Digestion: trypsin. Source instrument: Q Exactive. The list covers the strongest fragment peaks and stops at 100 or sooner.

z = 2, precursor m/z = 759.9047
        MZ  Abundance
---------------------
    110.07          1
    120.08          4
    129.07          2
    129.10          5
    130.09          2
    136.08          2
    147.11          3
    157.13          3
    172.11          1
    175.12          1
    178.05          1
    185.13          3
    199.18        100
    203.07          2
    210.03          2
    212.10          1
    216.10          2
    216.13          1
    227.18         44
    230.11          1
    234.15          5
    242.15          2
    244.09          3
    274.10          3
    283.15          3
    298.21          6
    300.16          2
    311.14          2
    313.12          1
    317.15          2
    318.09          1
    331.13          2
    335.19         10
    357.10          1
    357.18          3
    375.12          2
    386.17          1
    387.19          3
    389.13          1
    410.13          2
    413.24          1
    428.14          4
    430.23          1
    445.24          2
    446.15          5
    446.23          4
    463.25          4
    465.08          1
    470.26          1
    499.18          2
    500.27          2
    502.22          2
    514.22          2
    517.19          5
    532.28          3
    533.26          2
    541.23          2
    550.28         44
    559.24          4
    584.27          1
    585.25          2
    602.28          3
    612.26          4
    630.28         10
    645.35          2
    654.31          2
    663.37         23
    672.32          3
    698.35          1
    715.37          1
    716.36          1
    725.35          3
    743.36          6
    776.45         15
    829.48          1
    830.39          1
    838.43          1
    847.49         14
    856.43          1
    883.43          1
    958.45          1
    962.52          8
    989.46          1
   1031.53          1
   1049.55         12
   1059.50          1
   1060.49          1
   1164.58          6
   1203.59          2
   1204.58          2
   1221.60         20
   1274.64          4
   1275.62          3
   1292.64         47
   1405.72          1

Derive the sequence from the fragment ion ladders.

For the precursor at m/z 759.9047 in charge state 2+, the neutral mass is 1517.795 Da.

Beginning at water plus a proton (19.018), read the y ions from the C-terminus:
y1 147.11: +128.09 = K
y2 234.15: +87.04 = S
y3 335.19: +101.04 = T
y4 463.25: +128.06 = Q
y5 550.28: +87.03 = S
y6 663.37: +113.09 = L/I
y7 776.45: +113.08 = L/I
y8 847.49: +71.04 = A
y9 962.52: +115.03 = D
y10 1049.55: +87.03 = S
y11 1164.58: +115.03 = D
y12 1221.60: +57.02 = G
y13 1292.64: +71.04 = A
y14 1405.72: +113.08 = L/I
Between the last y ion and the whole peptide (MH+): 113.08 = L/I

The b-ion series, read from the N-terminus, with a start of 1.007 (one proton):
b2 227.18: +226.17 = possibly L/I + L/I
b3 298.21: +71.03 = A
b5 470.26: +172.05 = possibly D + G (order not shown)
b7 672.32: +202.06 = possibly A + M, or D + S (order not shown)
b8 743.36: +71.04 = A

The peptide that matches is LIAGDSDALISQTSK, with a calculated mass of 1517.794 Da. Telling L from I takes more than these masses.

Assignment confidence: 99%
Ions assigned: [(129.07, "int AG"), (129.10, "y1-H2O"), (130.09, "y1-NH3"), (147.11, "y1"), (157.13, "int IA-CO"), (185.13, "int IA"), (199.18, "a2"), (203.07, "int DS"), (212.10, "int QT-H2O"), (216.10, "int SQ"), (216.13, "y2-H2O"), (227.18, "b2"), (230.11, "int QT"), (234.15, "y2"), (242.15, "int IAG"), (244.09, "int AGD"), (274.10, "int SDA"), (298.21, "b3"), (300.16, "int DAL"), (317.15, "int SQT"), (318.09, "int DSD"), (331.13, "int AGDS"), (335.19, "y3"), (357.18, "int IAGD"), (375.12, "int GDSD"), (387.19, "int SDAL"), (389.13, "int DSDA"), (413.24, "int DALI"), (430.23, "int ISQT"), (445.24, "y4-H2O"), (446.23, "y4-NH3"), (463.25, "y4"), (470.26, "b5"), (532.28, "y5-H2O"), (550.28, "y5"), (654.31, "b7-H2O"), (663.37, "y6"), (672.32, "b7"), (715.37, "a8"), (725.35, "b8-H2O"), (743.36, "b8"), (776.45, "y7"), (829.48, "y8-H2O"), (838.43, "b9-H2O"), (847.49, "y8"), (962.52, "y9"), (1049.55, "y10"), (1164.58, "y11"), (1203.59, "y12-H2O"), (1204.58, "y12-NH3"), (1221.60, "y12"), (1275.62, "y13-NH3"), (1292.64, "y13"), (1405.72, "y14")]